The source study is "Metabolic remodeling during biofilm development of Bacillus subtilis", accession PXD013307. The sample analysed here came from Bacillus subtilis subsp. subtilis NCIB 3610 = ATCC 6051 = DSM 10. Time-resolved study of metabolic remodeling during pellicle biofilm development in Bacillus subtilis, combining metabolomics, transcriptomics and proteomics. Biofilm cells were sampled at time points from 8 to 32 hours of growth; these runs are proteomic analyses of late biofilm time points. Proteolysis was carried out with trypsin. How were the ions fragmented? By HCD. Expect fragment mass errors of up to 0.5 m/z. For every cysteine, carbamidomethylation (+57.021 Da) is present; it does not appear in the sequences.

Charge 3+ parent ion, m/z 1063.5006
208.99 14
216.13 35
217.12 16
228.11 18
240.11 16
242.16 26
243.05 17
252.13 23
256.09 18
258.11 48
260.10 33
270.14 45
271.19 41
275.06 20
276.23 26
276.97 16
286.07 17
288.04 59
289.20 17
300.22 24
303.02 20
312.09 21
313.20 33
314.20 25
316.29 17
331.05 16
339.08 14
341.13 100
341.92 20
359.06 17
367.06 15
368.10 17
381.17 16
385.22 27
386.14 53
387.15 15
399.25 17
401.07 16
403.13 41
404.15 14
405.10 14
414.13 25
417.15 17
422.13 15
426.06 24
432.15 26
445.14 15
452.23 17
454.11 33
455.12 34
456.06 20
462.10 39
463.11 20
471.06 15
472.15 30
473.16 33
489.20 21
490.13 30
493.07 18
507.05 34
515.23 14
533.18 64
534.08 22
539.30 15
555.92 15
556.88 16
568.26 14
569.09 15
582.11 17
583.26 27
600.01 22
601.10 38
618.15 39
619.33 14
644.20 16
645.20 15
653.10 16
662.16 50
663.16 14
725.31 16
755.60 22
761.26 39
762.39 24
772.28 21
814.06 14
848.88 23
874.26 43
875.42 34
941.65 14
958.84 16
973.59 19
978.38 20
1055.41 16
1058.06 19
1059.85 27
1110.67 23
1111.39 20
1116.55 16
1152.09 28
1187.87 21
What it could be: {"WTDSQPTAAINCFADGGTNAHVIVEAWEK": "high, 99%"}
Chemical formula: C140H206N38O46S; Theoretical neutral mass: 3187.4669 Da; Cleavages seen: 11 of 28; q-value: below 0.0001; Protein match: Polyketide synthase PksJ (pksJ, P40806); Location: 4967-4995; Observed mass: 3187.480 Da
Peak labels:
y(3)	462.10
y(4)	533.18
y(5)	662.16
y(6)	761.26
y(7)	874.26
y(8)	973.59
y(16)++	848.88
b(2)	288.04
b(3)	403.13
b(4)	490.13
b(5)	618.15
y(3)-NH3	445.14
y(5)-H2O	644.20
b(5)-NH3	601.10
a(2)	260.10
b(3) M+1	404.15
y(4) M+1	534.08
b(5) M+1	619.33
y(5) M+1	663.16
y(6) M+1	762.39